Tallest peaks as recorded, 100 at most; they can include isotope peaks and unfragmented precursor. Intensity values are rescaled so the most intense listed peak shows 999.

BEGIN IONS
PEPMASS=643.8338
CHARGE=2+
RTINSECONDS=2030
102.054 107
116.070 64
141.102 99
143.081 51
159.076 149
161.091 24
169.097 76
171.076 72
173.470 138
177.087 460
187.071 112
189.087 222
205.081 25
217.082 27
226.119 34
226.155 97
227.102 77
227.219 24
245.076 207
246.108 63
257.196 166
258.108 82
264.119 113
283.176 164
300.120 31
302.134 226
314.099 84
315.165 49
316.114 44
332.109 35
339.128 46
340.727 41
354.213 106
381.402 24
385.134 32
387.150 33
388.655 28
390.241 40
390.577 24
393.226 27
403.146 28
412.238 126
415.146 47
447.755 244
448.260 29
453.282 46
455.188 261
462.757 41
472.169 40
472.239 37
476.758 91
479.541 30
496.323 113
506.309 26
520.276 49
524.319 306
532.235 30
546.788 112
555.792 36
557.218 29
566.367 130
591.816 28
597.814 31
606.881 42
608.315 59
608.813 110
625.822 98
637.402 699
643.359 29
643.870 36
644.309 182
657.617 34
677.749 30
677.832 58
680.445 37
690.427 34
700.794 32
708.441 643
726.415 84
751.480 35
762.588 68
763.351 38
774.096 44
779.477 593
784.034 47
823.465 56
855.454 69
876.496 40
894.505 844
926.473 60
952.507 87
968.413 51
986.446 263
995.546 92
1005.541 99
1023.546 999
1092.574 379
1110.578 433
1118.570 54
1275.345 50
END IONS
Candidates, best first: {"APGKGILAADESTG": 0.99}
PTMs: none | Mass error: +1.3 ppm | Intensity explained: 71% | Backbone bonds with an ion: 11 of 13 | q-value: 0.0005 | From protein: Fructose-bisphosphate aldolase A (ALDOA, P04075) | Taxon: Homo sapiens | Neutral mass: 1285.653 Da | Residues the ladder does not order: G5-I6, T13-G14
Explained peaks:
- 1023.546: b11
- 894.505: b10
- 637.402: b7
- 708.441: b8
- 779.477: b9
- 177.087: y2
- 1110.578: b12
- 1092.574: b12-H2O
- 524.319: b6
- 447.755: b10^2+
- 189.087: int(ST)
- 245.076: int(DE)
- 283.176: int(PGK)
- 159.076: y2-H2O
- 566.367: int(PGKGIL)
- 496.323: a6
- 264.119: y3
- 187.071: int(AD)
- 546.788: b12-H2O^2+
- 102.054: immonium E
- 354.213: b4
- 141.102: a2
- 1005.541: b11-H2O
- 995.546: a11
- 314.099: int(DES-H2O)
- 258.108: int(AAD)
- 169.097: b2
- 171.076: int(ST-H2O)
- 246.108: y3-H2O
- 608.315: y13^2+
- 1118.570: y12
- 143.081: int(AA)
- 453.282: int(PGKGI)
- 316.114: int(ADE)
- 390.241: b9^2+
- 876.496: b10-H2O
- 763.351: y8
- 680.445: a8
- 555.792: b12^2+
- 332.109: int(DES)
- 751.480: a9
- 690.427: b8-H2O
- 226.119: b3
- 387.150: int(AADE)
- 448.260: b10^2+ iso1
- 403.146: int(ADES)
- 393.226: b5-H2O
- 217.082: int(ES)
- 506.309: b6-H2O
- 161.091: int(ST-CO)

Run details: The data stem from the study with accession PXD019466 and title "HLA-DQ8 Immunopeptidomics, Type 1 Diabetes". This one is from Homo sapiens. Sample conditions: material: B lymphoblastoid cells (EBV-transformed), HLA-DQ8 immunopurified peptides; extract: anti-HLA-DQ immunoaffinity, acid elution. Measurement was carried out with no protease digestion. Spectra were acquired on Orbitrap Fusion.